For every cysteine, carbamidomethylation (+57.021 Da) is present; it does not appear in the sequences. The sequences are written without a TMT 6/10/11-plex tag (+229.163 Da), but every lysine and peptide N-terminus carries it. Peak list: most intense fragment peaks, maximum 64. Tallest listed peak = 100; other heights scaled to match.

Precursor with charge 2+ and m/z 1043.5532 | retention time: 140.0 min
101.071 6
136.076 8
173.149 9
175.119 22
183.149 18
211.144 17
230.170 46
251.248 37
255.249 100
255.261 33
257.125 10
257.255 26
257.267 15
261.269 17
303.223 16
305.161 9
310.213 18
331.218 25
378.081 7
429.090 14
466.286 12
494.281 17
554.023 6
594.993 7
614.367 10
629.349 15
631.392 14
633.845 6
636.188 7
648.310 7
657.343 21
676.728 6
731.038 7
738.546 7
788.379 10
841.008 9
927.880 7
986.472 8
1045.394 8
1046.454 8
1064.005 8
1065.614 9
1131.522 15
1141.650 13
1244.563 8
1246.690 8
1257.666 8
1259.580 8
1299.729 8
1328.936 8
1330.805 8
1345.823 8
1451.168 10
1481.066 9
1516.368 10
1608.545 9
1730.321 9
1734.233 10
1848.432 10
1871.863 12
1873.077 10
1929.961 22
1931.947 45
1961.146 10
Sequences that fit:
- TYYMSAGQQPVPIVFR: 99%
Modifications: only the fixed ones
Chemical formula: C94[13C]4H149N22[15N]O25S
Bonds covered: 7 of 15
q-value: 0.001
Ion assignments: 101.071 (immonium Q), 136.076 (immonium Y), 175.119 (y1), 230.170 (tag ion), 257.125 (internal AGQ), 303.223 (a1), 305.161 (y2-NH3), 310.213 (internal VPI), 331.218 (b1), 466.286 (a2), 494.281 (b2), 614.367 (y5-NH3), 629.349 (a3), 631.392 (y5), 657.343 (b3), 788.379 (b4), 1259.580 (b9)

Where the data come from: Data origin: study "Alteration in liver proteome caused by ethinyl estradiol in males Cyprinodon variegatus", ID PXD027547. Source species: Cyprinodon variegatus. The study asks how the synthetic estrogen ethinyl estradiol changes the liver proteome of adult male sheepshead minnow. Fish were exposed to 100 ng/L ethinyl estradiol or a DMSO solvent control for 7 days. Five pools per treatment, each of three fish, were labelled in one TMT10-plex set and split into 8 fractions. Recorded for this sample: run type: fraction series; material: liver; sex: male; TMT mix: 5 ethinyl estradiol 100 ng/L pools and 5 solvent control (DMSO) pools; time: 7 days exposure. Digested with trypsin. Analysis was carried out on LTQ Orbitrap Elite.